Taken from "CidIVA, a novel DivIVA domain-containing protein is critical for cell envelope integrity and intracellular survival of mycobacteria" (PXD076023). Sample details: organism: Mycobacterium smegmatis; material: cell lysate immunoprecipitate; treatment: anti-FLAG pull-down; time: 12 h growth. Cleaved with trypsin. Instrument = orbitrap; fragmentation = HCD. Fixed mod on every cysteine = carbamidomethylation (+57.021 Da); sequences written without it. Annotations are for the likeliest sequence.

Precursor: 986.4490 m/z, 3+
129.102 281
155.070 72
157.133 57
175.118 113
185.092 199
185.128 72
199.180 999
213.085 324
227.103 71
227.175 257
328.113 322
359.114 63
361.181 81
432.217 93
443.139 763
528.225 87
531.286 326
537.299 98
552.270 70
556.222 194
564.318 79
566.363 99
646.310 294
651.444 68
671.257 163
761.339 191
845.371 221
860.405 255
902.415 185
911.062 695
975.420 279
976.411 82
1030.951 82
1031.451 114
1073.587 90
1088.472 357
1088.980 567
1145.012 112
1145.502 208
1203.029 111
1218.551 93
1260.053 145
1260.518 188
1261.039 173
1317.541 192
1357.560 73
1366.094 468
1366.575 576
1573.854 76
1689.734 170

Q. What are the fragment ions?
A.
  175.118 y1
  361.181 y3
  432.217 y4
  531.286 y5
  646.310 y6
  761.339 y7
  860.405 y8
  975.420 y9
  552.270 y10(2+)
  1218.551 y11
  1689.734 y15
  845.371 y15(2+)
  1030.951 y18(2+)
  1088.472 y19(2+)
  1145.012 y20(2+)
  1260.053 y22(2+)
  1317.541 y23(2+)
  1366.094 y24(2+)
  227.175 b2
  1357.560 y24-NH3(2+)
  199.180 a2
  185.092 int(PD-CO)
  213.085 int(PD)
  328.113 int(PDD)
  443.139 int(PDDD)
  556.222 int(PDDDI)
  1031.451 y18(2+) iso1
  1088.980 y19(2+) iso1

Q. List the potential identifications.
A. ILPDDDIDEELNEDLDKDVDDVAGER
How sure: 0.99